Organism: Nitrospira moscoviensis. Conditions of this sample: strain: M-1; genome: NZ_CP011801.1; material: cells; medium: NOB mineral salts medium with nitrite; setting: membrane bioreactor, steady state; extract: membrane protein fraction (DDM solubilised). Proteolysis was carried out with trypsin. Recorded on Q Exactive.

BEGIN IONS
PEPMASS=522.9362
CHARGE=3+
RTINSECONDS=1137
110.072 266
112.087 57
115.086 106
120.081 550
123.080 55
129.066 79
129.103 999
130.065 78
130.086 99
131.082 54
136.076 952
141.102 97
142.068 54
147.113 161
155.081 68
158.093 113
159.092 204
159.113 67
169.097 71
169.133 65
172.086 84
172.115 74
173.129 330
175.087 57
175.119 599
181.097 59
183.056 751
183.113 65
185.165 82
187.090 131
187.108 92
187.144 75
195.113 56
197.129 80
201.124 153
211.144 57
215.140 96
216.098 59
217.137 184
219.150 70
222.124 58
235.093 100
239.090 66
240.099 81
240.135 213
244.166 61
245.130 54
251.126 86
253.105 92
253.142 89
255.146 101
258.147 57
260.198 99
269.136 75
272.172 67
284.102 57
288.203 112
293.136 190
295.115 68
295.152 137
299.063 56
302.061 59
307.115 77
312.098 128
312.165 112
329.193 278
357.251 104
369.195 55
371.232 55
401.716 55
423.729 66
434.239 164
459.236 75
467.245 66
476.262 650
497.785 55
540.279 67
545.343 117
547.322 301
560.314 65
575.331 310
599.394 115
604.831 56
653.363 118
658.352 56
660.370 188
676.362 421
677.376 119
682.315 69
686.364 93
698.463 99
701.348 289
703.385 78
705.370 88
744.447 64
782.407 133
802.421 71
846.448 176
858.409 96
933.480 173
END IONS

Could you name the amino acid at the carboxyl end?
Arginine, R.

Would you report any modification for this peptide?
No modifications to list.

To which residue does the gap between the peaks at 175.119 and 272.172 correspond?
It works out to 97.053, which fits proline (P) (residue mass 97.053).

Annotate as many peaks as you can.
112.09: immonium R-NH3
120.08: immonium F
136.08: immonium Y
158.09: y1-NH3
175.12: y1
255.15: y2-NH3
272.17: y2
312.17: y3-NH3
329.19: y3
371.23: b3
459.24: y4-NH3
476.26: y4
575.33: y5
686.36: y6-NH3
701.35: b6
703.39: y6

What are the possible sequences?
KIEQSDYQVFGPR
Posterior probability: 99%
Next best: none found
Probably mixed in: LSWDEIKR/2 at m/z 523.79, with b2 201.12, y4 545.34, y5 660.37, y6 846.45, y7 933.48